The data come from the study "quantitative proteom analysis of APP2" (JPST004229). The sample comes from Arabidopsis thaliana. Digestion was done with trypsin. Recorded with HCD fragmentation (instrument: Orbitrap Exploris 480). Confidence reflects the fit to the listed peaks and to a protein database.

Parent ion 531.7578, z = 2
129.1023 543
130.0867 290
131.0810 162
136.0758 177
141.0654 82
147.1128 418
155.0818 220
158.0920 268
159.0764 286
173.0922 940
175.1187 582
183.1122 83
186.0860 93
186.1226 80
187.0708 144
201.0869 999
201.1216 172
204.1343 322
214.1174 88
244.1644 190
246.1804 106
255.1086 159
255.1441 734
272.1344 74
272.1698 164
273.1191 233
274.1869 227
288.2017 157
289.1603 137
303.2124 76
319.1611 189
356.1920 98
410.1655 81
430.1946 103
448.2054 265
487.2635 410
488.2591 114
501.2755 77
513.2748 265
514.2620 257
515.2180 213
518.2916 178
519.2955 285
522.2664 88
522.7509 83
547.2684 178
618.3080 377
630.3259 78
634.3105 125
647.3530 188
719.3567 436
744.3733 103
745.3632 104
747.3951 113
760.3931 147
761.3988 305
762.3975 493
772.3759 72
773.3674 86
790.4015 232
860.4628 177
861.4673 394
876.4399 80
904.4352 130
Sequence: ASNATAVEN(+0.98)GK - firm, 99%
Mods: deamidation on N9; Calculated monoisotopic mass: 1061.4989 Da; Mass error: +2.0 ppm; Intensity explained: 32%; Backbone bonds with an ion: 9 of 10; From protein: ACT domain-containing protein ACR11 (ACR11, Q9FZ47); Protein positions: 60-70; Species: Arabidopsis thaliana; Observed mass: 1061.501 Da; Order not fixed by the main ion series: A1-S2
Interpreted peaks:
* 129.1023 = y1-H2O+
* 130.0867 = y1-NH3+
* 131.0810 = a2+
* 141.0654 = b2-H2O+
* 147.1128 = y1+
* 159.0764 = b2+
* 186.1226 = y2-H2O+
* 204.1343 = y2+
* 255.1086 = b3-H2O+
* 273.1191 = b3+
* 319.1611 = y3+
* 430.1946 = y4-H2O+
* 448.2054 = y4+
* 522.7509 = precursor-H2O++
* 547.2684 = y5+
* 618.3080 = y6+
* 719.3567 = y7+
* 772.3759 = y8-H2O+
* 773.3674 = y8-NH3+
* 790.4015 = y8+
* 904.4352 = y9+